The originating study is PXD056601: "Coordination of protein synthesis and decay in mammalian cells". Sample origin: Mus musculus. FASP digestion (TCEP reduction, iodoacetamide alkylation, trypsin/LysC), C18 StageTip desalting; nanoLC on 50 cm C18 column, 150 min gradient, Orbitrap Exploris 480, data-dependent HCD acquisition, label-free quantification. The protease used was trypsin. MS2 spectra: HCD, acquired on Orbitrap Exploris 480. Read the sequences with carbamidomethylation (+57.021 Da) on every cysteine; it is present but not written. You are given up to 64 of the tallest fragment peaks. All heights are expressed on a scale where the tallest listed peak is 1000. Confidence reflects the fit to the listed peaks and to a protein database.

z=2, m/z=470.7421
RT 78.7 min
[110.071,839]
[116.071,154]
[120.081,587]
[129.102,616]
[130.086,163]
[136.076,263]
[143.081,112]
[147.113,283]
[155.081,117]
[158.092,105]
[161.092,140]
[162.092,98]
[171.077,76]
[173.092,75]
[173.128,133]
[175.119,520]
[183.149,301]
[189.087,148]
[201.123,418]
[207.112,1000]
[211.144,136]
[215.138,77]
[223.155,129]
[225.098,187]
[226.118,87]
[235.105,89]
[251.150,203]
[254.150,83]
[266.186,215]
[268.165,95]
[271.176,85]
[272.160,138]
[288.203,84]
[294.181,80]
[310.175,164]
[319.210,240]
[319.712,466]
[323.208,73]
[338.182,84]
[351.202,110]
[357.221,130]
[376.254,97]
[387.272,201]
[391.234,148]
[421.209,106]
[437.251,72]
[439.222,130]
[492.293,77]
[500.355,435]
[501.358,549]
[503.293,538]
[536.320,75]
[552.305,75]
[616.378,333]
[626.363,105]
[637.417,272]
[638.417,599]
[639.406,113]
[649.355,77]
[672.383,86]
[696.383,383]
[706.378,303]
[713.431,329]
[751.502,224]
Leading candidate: SFGPIEYK
Conf.: confident, 99%
PTMs: none | Monoisotopic mass: 939.4702 Da | Mass error: -0.6 ppm | Cleavages seen: 6 of 7 | Organism: Mus musculus | Residues the ladder does not order: S1-F2
Fragment ions: imm(F) (120.081), y1-H2O (129.102), y1-NH3 (130.086), imm(Y) (136.076), y1 (147.113), a2 (207.112), b2 (235.105), internal GPI (268.165), y2 (310.175), y3-H2O (421.209), y3 (439.222), y4 (552.305), y5 (649.355), y6 (706.378)